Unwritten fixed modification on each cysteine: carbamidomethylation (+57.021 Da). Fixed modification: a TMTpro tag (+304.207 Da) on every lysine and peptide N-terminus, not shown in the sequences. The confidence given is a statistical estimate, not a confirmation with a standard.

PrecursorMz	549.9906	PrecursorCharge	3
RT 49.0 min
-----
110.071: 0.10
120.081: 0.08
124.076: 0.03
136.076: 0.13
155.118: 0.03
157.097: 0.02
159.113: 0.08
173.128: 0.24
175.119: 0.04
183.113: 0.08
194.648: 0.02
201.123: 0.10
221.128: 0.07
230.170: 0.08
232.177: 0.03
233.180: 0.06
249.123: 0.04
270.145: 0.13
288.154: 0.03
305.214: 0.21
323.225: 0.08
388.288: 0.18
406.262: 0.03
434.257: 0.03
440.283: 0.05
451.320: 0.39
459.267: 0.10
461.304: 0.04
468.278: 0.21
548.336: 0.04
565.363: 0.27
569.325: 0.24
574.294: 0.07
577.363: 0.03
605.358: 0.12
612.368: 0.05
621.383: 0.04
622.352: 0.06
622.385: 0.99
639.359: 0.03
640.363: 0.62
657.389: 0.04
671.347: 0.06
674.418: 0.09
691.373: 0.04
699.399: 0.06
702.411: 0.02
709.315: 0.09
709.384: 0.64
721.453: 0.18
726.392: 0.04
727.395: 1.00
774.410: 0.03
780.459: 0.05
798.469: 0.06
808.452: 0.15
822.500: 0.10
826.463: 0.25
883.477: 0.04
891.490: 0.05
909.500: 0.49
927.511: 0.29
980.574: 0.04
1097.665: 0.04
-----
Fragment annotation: y1 +K 451.320; y2 +N 565.363; y3 +G 622.385; y4 +V 721.453; y5 +T 822.500; b1 +Y 468.278; b2 +T 569.325; b3 +A 640.363; b4 +S 727.395; b5 +V 826.463; b6 +T 927.511; y2-17 548.336; y3-17 605.358; b3-18 622.352; b4-18 709.384; b5-18 808.452; b6-18 909.500; a1 440.283; a3 612.368; a4 699.399; a5 798.469; VG internal 157.097; VT-28 internal 173.128; VT-18 internal 183.113; VT internal 201.123; SVT-18 internal 270.145; SVT internal 288.154; immonium Y 136.076; tag ion 305.214
Possible identities:
* YTASVTVGNK | 99%
Modifications: only the fixed ones; Monoisotopic mass: 1646.9489 Da; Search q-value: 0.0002; From protein: RCG21806 (Rhof, A6J167); Residues: 56-65; Neutral mass: 1646.950 Da

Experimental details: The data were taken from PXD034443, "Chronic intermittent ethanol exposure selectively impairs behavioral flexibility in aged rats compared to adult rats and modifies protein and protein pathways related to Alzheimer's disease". The material is from Rattus norvegicus. Experimental condition: material: hippocampus; time: aged (70 weeks old at start); tmt mix: ethanol gavage and water gavage rats; fraction: 10. Digestion was done with trypsin. Instrument = Q Exactive HF.